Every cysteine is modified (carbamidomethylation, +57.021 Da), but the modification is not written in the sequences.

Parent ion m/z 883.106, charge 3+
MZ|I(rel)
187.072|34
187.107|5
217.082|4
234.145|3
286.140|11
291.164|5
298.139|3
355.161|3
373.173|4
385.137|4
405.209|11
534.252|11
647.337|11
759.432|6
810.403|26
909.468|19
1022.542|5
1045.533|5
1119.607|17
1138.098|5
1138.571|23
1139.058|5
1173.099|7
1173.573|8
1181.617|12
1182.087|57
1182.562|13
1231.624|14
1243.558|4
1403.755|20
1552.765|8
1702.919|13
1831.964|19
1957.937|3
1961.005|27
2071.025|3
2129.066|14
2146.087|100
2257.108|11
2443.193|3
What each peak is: y(2) = 234.145, y(3) = 291.164, y(4) = 405.209, y(5) = 534.252, y(6) = 647.337, y(7) = 810.403, y(8) = 909.468, y(9) = 1022.542, y(10) = 1119.607, y(12) = 1403.755, y(14) = 1702.919, y(15) = 1831.964, y(16) = 1961.005, y(18) = 2146.087, b(2) = 187.072, b(3) = 286.140, b(4) = 373.173, y(17)-H2O = 2071.025, y(18)-NH3 = 2129.066, y(19)-H2O = 2257.108, y(21)-H2O = 2443.193, b(4)-H2O = 355.161, int VS = 187.107, int SE = 217.082
Proposed peptide: GEVSEGQEEWIRQPIVYIENGSK, very strong, 99%
Modifications: none
Elemental formula: C116H179N31O40
Intensity explained: 68%
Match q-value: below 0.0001
Protein: TauD/TfdA-like domain-containing protein (SMACR_02737, A0A8S9A6P8)
Taxon: Sordaria macrospora
Observed mass: 2646.296 Da
Residues the ladder does not order: G1-E2, G6-Q7, W10-I11, R12-Q13, S22-K23

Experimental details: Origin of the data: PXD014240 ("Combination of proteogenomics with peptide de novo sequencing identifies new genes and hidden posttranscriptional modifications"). Species: Sordaria macrospora. Conditions of this sample: strain: R19027 (wild type); genotype: wild type; genome: PRJNA391581; material: mycelium; time: 7 days; medium: BMM liquid medium; method: trypsin digestion, pH 8. Proteolysis was carried out with trypsin.